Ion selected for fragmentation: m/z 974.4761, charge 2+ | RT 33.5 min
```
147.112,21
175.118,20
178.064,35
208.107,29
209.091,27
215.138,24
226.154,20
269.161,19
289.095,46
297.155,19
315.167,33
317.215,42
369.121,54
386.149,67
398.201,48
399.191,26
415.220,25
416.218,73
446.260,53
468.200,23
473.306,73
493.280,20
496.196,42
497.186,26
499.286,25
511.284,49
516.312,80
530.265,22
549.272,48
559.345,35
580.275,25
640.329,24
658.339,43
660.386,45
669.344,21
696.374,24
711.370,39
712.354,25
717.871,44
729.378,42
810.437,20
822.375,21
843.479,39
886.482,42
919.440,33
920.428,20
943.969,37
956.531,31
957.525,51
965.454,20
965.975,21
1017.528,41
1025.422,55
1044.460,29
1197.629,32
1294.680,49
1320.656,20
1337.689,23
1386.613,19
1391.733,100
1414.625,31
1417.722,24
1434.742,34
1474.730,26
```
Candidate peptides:
#1 QPC(cam)QPPPQEPC(cam)IPK(carb)TK - 40%
#2 anything else - 60%
Annotation: y1 147.11, b2-H2O 208.11, b2-NH3 209.09, b3-NH3 369.12, b3 386.15, b4-H2O 496.20, b4-NH3 497.19, y4-NH3 499.29, y4 516.31, y11^2 669.34, y12^2 717.87, y7 886.48, precursor-H2O^2 965.45, precursor-NH3^2 965.98, b9-H2O 1044.46, y11-NH3 1320.66, y11 1337.69, b12-H2O 1414.63, y12-NH3 1417.72, y12 1434.74

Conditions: The biological material was derived from Homo sapiens. The sample: material: saliva. Cleavage enzyme: trypsin. MS instrument: Q Exactive | fragmentation: HCD.